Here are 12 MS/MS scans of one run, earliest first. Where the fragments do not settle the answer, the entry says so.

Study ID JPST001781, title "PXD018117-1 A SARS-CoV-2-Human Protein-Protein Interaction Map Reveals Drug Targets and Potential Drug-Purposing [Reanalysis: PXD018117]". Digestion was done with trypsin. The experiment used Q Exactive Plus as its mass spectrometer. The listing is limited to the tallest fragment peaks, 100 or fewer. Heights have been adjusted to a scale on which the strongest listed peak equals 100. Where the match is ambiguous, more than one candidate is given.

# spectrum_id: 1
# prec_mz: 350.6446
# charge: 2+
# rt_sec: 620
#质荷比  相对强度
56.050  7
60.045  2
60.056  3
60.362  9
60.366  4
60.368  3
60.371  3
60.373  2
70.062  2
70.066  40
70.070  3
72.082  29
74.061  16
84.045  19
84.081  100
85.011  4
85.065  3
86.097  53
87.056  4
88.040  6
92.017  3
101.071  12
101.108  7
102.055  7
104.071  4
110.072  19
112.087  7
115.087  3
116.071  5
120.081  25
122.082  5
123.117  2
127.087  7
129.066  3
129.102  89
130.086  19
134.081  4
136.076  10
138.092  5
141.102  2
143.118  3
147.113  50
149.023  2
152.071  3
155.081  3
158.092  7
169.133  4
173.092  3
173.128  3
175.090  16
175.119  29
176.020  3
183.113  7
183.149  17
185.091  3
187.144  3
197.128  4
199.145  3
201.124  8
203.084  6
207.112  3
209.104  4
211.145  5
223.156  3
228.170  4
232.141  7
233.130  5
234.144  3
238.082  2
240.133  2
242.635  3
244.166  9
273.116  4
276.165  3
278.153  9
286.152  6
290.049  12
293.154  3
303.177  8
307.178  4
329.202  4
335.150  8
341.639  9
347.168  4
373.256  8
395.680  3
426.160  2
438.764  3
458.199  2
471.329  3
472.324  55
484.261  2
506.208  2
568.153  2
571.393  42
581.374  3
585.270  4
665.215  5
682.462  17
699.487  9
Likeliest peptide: no peptide assigned

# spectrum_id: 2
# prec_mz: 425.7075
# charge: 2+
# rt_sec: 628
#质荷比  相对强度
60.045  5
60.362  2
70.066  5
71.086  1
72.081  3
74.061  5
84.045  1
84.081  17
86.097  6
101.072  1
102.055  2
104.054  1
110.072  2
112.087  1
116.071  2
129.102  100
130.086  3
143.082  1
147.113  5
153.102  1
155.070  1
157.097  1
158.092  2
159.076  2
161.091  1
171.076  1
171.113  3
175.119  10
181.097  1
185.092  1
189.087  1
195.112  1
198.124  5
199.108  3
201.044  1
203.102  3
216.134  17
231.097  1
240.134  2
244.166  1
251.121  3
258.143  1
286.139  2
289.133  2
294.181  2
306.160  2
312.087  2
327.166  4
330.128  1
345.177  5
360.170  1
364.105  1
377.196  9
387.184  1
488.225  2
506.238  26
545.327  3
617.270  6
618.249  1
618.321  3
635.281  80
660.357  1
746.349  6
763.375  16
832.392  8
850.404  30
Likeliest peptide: no peptide assigned

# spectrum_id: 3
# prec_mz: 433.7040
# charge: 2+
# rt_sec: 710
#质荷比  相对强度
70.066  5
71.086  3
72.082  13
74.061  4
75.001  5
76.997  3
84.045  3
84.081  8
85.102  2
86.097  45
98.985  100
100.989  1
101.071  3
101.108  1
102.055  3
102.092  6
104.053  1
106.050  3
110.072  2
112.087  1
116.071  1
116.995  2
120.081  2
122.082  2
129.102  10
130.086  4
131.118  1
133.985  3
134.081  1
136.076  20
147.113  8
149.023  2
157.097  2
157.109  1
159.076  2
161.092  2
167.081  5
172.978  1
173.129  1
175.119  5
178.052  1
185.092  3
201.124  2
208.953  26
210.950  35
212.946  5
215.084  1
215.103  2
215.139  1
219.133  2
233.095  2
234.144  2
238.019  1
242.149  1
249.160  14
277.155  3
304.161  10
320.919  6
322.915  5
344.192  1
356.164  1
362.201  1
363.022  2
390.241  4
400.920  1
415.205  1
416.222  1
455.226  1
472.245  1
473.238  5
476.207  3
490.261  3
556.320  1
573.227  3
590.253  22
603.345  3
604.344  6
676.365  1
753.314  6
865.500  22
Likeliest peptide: LYNGDER [70%]
What each peak is: 84.045 E-H2O immonium, 86.097 L/I immonium, 102.055 E immonium, 112.087 R-NH3 immonium, 136.076 Y immonium, 157.109 y1-H2O, 175.119 y1, 249.160 a2, 277.155 b2, 304.161 y2, 476.207 y4, 573.227 y5-NH3, 590.253 y5, 753.314 y6

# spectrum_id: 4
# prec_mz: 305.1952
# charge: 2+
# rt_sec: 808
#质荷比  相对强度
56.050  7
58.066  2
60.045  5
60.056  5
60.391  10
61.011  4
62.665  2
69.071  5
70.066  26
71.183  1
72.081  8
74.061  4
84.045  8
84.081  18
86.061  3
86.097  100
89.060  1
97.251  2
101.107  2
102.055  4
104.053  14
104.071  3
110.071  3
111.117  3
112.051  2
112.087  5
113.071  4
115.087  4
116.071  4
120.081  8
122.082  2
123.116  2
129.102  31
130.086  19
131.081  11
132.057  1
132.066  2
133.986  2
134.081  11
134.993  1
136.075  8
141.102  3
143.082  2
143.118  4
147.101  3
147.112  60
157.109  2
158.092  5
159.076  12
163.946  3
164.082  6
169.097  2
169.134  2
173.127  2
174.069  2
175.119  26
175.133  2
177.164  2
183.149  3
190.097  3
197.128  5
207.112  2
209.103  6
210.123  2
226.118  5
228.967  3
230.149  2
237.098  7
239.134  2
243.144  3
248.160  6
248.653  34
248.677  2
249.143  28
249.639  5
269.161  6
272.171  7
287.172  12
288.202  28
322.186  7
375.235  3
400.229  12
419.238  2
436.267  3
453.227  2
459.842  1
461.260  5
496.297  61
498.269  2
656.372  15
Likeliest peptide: no confident match

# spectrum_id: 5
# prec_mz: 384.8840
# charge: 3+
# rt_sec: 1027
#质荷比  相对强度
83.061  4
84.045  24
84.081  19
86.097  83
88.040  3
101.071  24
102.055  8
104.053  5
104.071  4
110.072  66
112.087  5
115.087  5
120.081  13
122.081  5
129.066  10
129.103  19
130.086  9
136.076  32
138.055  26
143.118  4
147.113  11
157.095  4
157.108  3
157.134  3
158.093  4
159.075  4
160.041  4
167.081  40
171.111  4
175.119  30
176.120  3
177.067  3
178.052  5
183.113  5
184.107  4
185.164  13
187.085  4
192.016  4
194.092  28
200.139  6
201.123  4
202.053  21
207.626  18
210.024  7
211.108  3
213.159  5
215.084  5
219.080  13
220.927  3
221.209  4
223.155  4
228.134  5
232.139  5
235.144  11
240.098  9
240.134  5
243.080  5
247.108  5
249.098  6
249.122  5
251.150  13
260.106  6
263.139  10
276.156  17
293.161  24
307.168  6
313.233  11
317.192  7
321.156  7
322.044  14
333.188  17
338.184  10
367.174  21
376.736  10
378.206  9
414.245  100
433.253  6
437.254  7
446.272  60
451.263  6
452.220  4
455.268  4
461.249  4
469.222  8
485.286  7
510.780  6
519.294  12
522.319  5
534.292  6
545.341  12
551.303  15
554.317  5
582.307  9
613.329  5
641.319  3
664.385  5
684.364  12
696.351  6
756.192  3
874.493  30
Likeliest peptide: QQLVASHLEK [35%]
What each peak is: 84.045 E-H2O immonium, 84.081 K-NH3 immonium, 86.097 L/I immonium, 101.071 a1, 102.055 E immonium, 110.072 H immonium, 129.103 y1-H2O, 130.086 y1-NH3, 147.113 y1, 240.098 b2-NH3, 276.156 y2, 307.168 y5++, 338.184 int. SHL, 451.263 b4-H2O, 613.329 y5, 684.364 y6

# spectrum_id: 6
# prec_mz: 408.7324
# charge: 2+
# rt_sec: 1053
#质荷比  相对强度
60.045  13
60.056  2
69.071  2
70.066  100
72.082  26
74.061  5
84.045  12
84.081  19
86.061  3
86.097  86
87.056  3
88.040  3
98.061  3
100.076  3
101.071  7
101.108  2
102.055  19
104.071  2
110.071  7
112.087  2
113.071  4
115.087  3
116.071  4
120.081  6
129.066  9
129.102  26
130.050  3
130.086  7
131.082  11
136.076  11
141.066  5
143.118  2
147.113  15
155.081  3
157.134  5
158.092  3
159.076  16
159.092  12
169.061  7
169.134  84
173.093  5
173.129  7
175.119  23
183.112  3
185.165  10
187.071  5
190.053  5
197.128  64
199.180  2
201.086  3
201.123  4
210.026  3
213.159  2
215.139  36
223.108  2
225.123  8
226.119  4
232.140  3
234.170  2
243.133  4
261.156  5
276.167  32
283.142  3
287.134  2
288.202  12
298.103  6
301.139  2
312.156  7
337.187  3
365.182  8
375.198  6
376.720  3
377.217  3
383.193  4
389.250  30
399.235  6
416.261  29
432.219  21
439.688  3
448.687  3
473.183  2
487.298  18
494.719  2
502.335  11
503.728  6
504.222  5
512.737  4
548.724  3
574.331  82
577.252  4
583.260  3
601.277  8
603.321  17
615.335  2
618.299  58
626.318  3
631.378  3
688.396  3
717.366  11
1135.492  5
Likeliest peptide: EISAQIR [85%]
What each peak is: 60.045 S immonium, 84.045 E-H2O immonium, 86.097 L/I immonium, 101.071 Q immonium, 102.055 a1, 112.087 R-NH3 immonium, 158.092 y1-NH3, 175.119 y1, 215.139 a2, 225.123 b2-H2O, 243.133 b2, 287.134 int. SAQ, 288.202 y2, 312.156 b3-H2O, 383.193 b4-H2O, 399.235 y3-NH3, 416.261 y3, 487.298 y4, 574.331 y5

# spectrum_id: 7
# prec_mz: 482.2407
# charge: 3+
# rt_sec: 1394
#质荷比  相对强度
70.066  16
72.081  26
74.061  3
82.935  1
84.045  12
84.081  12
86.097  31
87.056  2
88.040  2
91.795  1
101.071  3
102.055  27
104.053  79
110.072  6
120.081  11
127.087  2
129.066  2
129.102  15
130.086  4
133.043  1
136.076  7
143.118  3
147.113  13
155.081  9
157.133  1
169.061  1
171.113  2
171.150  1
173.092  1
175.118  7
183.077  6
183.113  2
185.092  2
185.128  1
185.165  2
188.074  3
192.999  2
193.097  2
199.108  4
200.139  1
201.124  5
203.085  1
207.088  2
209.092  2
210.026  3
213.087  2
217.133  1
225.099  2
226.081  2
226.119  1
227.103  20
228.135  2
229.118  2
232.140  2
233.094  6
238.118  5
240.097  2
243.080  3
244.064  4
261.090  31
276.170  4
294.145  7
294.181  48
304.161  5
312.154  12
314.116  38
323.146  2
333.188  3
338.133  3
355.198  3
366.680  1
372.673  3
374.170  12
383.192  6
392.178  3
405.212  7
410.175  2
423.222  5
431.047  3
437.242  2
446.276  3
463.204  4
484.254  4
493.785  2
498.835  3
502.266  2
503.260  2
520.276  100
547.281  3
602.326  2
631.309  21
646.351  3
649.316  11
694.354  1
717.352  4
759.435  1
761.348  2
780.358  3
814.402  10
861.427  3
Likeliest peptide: not identified

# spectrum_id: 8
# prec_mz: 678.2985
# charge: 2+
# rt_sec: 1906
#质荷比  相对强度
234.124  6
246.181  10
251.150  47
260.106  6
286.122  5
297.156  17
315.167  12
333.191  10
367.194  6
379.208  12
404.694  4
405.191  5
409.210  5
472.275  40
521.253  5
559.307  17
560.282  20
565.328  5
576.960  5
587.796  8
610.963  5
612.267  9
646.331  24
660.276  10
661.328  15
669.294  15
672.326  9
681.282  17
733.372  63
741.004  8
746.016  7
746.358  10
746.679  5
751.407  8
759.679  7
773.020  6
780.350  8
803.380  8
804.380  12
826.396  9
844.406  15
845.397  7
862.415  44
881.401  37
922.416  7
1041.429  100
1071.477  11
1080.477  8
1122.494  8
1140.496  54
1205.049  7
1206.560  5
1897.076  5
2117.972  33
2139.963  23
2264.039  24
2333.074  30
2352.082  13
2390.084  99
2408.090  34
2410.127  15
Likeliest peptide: NTVC[+57.0215]TVC[+57.0215]GMWK [99%]
What each peak is: 297.156 b3-H2O, 315.167 b3, 333.191 y2, 521.253 y4, 612.267 y10-H2O++, 669.294 prec-H2O++, 681.282 y5, 780.350 y6, 881.401 y7, 1041.429 y8, 1122.494 y9-H2O, 1140.496 y9

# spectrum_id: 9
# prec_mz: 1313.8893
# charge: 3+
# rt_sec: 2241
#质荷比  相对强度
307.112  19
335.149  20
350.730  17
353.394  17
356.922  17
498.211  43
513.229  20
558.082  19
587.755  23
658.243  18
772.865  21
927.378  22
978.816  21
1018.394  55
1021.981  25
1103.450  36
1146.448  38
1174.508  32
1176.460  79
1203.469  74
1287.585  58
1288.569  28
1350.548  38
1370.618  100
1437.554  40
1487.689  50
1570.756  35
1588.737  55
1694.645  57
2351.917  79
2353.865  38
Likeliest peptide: M[+15.9949]LC[+57.0215]THTGTGQAITVTPEANMDQESFGGASC[+57.0215]C[+57.0215]LYC[+57.0215]R [90%]
What each peak is: 335.149 y2, 498.211 y3, 587.755 b11++, 1018.394 y7, 1103.450 b10, 1146.448 y9, 1174.508 b11, 1176.460 y20++, 1203.469 y10, 1287.585 b12, 1350.548 y11, 1370.618 b13-H2O, 1437.554 y12, 1487.689 b14, 1570.756 b15-H2O, 1588.737 b15, 1694.645 y14, 2351.917 y20

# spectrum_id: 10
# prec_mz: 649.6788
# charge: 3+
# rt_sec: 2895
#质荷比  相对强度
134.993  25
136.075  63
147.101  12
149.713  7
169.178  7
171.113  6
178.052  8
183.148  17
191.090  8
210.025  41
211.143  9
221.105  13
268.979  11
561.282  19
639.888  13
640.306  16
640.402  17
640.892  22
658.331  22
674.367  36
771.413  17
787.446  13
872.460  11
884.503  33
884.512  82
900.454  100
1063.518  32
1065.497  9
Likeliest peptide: RVDWTIEYPIIGDELK [90%]
What each peak is: 136.075 Y immonium, 171.113 int. IG, 183.148 int. PI-CO, 211.143 int. PI, 561.282 y5, 658.331 b5, 674.367 y6, 771.413 b6, 787.446 y7, 872.460 a7, 884.512 y8, 900.454 b7, 1063.518 b8

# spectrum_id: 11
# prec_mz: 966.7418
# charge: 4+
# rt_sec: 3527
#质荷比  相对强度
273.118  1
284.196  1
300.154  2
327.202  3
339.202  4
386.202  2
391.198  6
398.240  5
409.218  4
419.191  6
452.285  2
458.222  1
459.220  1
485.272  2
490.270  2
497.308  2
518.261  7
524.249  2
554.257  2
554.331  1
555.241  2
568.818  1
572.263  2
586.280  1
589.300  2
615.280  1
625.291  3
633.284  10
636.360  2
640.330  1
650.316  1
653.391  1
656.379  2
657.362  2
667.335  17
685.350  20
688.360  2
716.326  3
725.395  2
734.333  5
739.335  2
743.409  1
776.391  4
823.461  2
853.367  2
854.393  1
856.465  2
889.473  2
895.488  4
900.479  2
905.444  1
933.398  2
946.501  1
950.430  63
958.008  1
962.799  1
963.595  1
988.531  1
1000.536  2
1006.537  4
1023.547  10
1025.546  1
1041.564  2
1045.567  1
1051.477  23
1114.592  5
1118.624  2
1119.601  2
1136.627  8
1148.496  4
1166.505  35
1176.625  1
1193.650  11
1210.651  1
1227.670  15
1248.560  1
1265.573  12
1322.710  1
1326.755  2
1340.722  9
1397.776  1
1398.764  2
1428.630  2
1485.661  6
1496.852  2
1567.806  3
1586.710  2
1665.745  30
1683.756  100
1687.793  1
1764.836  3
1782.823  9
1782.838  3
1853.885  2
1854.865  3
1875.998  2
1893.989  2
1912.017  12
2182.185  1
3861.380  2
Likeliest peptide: EAVGTNLPLQLGFSTGVNLVAVPTGYVDTPNNTDFSR [99%]
What each peak is: 273.118 int. GTN, 284.196 int. LVA, 300.154 b3, 327.202 int. VNL, 339.202 int. PLQ, 386.202 int. GTNL, 398.240 int. NLVA, 409.218 y3, 419.191 int. PTGY, 452.285 int. LPLQ, 458.222 b5, 518.261 int. PTGYV, 524.249 y4, 554.257 b6-H2O, 555.241 b6-NH3, 572.263 b6, 625.291 y5, 633.284 y11++, 656.379 int. PLQLGF, 667.335 b7-H2O, 685.350 b7, 734.333 y13-H2O++, 739.335 y6, 853.367 y7, 895.488 b9, 933.398 y8-NH3, 950.430 y8, 1023.547 b10, 1051.477 y9, 1118.624 b11-H2O, 1119.601 b11-NH3, 1136.627 b11, 1148.496 y10-H2O, 1166.505 y10, 1176.625 b12-NH3, 1193.650 b12, 1248.560 y11-NH3, 1265.573 y11, 1322.710 b13-H2O, 1340.722 b13, 1428.630 y12, 1485.661 y13, 1567.806 b16-H2O, 1586.710 y14, 1665.745 y15-H2O, 1683.756 y15, 1764.836 y16-H2O, 1782.823 y16, 1853.885 y17, 1893.989 b19-H2O, 1912.017 b19

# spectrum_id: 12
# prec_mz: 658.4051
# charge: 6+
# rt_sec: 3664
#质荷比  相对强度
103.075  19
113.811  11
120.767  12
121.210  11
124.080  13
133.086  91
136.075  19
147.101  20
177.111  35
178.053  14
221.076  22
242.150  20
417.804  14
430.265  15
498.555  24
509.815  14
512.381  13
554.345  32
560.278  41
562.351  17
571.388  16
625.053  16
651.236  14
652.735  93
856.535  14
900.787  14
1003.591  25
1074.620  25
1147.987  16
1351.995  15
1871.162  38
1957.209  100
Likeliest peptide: no reliable match